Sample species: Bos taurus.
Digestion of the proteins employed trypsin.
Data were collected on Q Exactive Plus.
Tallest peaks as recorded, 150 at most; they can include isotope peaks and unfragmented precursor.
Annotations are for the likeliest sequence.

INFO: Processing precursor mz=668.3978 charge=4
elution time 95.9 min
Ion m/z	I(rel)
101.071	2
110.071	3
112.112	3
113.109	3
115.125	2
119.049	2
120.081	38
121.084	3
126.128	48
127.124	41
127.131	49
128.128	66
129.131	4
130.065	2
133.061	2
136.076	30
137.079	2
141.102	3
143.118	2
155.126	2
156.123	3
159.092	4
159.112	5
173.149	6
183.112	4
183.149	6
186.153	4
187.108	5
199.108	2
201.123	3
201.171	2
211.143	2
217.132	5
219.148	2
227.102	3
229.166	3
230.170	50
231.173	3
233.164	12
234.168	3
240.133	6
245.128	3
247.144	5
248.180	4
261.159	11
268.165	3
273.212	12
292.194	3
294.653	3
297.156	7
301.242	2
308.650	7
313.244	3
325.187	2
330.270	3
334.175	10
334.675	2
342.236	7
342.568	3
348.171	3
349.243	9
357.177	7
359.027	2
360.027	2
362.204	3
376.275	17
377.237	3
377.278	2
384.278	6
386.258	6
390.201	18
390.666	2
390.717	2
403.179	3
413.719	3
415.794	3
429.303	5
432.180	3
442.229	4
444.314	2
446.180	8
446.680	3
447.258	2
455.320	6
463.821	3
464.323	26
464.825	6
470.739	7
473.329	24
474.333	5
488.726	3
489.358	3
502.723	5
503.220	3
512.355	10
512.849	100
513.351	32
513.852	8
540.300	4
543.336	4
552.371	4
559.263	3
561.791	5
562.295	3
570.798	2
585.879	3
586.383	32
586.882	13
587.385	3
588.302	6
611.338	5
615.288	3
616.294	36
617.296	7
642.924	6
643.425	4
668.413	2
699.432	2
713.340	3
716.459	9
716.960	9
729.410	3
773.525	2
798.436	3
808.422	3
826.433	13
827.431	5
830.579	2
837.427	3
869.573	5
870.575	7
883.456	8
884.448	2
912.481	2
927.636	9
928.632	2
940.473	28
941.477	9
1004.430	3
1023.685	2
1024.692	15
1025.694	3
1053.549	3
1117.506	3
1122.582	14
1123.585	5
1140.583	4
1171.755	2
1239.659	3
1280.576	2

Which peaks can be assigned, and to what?
- 512.85: y5 2+
- 128.13: tag reporter
- 230.17: cleaved tag
- 127.13: tag reporter
- 126.13: tag reporter
- 127.12: tag reporter
- 120.08: immonium F
- 616.29: b3
- 513.35: y5 2+ M+1
- 586.38: y6 2+
- 940.47: b7
- 464.32: y4 2+
- 473.33: y2
- 390.20: b1
- 376.28: y1
- 1024.69: y5
- 1122.58: b9-H2O
- 586.88: y6 2+ M+1
- 826.43: b5
- 233.16: int(FI-CO)
- 261.16: int(FI)
- 334.18: int(SVF)
- 716.96: y8 2+ M+1
- 927.64: y4
- 941.48: b7 M+1
- 716.46: y8 2+
- 513.85: y5 2+ M+2
- 883.46: b6
- 342.24: y5 3+
- 617.30: b3 M+1
- 642.92: y7 2+
- 464.83: y4 2+ M+1
- 455.32: y2-H2O
- 183.15: int(PL-CO)
- 588.30: a3
- 474.33: y2 M+1
- 217.13: int(FP-CO)
- 1123.59: b9-H2O M+1
- 827.43: b5 M+1
- 159.11: int(SV-CO)
- 247.14: int(VF)
- 187.11: int(SV)
- 552.37: int(PPK[TMT6plex])
- 183.11: int(LS-H2O)
- 643.43: y7 2+ M+1
- 129.13: tag reporter
- 1140.58: b9
- 227.10: int(PE)
- 587.39: y6 2+ M+2
- 798.44: a5
- 362.20: a1
- 268.17: int(PLG)
- 234.17: int(FI-CO) M+1
- 1053.55: b8
- 245.13: int(FP)
- 231.17: cleaved tag M+1
- 201.12: int(LS)
- 1239.66: b10
- 1025.69: y5 M+1
- 415.79: y3 2+
- 342.57: y5 3+ M+1
- 121.08: immonium F M+1
- 808.42: b5-H2O
- 713.34: b4
- 1171.76: y6
- 447.26: int(LSVF)
- 928.63: y4 M+1
- 325.19: int(PLGG)
- 377.28: y1 M+1
- 830.58: y3
- 199.11: int(PE-CO)
- 211.14: int(PL)
- 912.48: a7
- 219.15: int(VF-CO)

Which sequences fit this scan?
[TMT6plex]-C[Carbamidomethyl]PEPLGGLSVFIFPPK[TMT6plex]PK[TMT6plex]
Match probability: 99%
Other candidates: none

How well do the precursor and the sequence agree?
Error in ppm: +1.3 (calculated m/z 668.3970).

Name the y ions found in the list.
y1, y2, y3, y4, y5, y6, y7 and y8.